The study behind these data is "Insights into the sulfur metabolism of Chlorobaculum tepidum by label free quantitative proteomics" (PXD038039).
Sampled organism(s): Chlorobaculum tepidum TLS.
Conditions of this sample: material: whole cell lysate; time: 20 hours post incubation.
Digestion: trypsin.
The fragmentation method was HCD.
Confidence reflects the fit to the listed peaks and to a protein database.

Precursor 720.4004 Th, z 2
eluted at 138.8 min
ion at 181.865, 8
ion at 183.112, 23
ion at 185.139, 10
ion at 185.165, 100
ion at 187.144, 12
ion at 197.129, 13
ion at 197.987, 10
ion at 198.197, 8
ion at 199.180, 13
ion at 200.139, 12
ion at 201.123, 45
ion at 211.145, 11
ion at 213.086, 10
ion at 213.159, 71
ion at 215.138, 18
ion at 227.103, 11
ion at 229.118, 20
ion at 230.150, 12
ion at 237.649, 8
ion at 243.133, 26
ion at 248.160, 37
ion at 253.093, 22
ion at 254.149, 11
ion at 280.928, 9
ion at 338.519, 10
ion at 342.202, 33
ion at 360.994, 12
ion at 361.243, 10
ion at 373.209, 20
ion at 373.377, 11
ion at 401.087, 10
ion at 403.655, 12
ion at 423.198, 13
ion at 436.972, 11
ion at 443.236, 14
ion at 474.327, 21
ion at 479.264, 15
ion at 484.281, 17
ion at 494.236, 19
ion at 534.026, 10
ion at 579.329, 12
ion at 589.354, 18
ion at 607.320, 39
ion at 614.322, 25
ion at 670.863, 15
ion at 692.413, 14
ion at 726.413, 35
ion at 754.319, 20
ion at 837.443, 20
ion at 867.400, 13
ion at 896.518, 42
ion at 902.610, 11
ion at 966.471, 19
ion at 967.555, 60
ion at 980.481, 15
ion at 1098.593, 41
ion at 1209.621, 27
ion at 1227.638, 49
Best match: VLEMAGIHDILTK (firm)
Modified residues: none
Calculated mass: 1438.7854 Da
Error: +0.6 ppm
Share of listed intensity explained: 66%
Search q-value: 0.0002
From protein: Small ribosomal subunit protein uS5 (rpsE, Q8KAI8)
Peptide ends: one end was not made by the enzyme
Labelled peaks:
185.165 a2+
187.144 int. LT-CO
197.129 int. LT-H2O
201.123 int. DI-CO
213.159 b2+
215.138 int. LT
229.118 int. DI
230.150 y2-H2O+
243.133 int. LE
248.160 y2+
253.093 int. HD
342.202 b3+
361.243 y3+
423.198 int. GIHD
474.327 y4+
479.264 int. IHDI
484.281 y9++
589.354 y5+
614.322 y11++
670.863 y12++
726.413 y6+
896.518 y8+
966.471 b9+
967.555 y9+
1098.593 y10+
1209.621 y11-H2O+
1227.638 y11+